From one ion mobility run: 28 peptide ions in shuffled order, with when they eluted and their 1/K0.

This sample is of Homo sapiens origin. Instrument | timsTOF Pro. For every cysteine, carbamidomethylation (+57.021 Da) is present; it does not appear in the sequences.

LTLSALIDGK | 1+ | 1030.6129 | 71.7 min | 1.236
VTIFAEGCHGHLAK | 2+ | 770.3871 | 31.9 min | 1.087
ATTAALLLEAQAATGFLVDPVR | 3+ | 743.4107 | 105.0 min | 1.002
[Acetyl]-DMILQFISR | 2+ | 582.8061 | 61.8 min | 0.910
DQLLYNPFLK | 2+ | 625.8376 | 78.6 min | 0.954
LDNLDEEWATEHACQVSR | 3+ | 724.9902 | 51.3 min | 0.977
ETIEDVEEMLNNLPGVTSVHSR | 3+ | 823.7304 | 93.7 min | 1.007
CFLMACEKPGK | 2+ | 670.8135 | 34.7 min | 0.970
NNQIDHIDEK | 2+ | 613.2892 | 19.2 min | 0.917
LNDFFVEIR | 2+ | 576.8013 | 70.8 min | 0.907
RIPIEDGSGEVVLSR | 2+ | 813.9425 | 48.7 min | 1.062
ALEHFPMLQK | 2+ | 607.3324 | 47.3 min | 0.924
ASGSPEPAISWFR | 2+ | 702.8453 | 66.3 min | 0.952
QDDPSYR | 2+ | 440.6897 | 11.4 min | 0.788
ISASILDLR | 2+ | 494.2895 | 61.4 min | 0.837
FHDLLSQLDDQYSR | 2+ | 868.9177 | 63.5 min | 1.087
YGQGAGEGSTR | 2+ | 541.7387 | 4.6 min | 0.845
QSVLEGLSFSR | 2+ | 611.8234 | 62.6 min | 0.935
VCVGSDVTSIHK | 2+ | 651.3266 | 31.2 min | 0.972
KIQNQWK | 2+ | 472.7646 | 7.3 min | 0.818
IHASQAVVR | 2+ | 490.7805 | 16.0 min | 0.831
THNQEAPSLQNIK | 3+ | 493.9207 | 28.8 min | 0.790
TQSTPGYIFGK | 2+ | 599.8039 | 44.7 min | 0.920
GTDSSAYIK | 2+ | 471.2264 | 21.1 min | 0.801
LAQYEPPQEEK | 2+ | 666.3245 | 30.1 min | 0.938
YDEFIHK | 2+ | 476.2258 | 26.9 min | 0.807
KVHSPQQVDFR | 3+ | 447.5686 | 21.3 min | 0.762
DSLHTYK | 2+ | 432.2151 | 7.9 min | 0.799